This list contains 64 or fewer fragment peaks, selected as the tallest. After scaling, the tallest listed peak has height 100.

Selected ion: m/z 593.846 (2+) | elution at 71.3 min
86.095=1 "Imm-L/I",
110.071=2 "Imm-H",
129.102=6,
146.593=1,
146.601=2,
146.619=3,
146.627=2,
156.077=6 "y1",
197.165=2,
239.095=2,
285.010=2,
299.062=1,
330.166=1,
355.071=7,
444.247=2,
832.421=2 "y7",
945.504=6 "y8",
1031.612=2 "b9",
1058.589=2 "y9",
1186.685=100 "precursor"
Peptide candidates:
1. KILSELFTVH	fair
2. KLLRNYRSH	speculative
The fragments do not clearly separate these candidates.
Precursor neutral mass: 1185.677 Da

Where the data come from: Species: Homo sapiens. The sample: run type: fraction series; strain: SK-N-MC expressing HLA-A*02:01; material: cells; health: Ewing sarcoma; treatment: untreated; extract: HLA class I peptides (bb7.2 immunoprecipitation); fraction: 9. Prep note: protease digestion skipped. Note that the instrument was Orbitrap Fusion.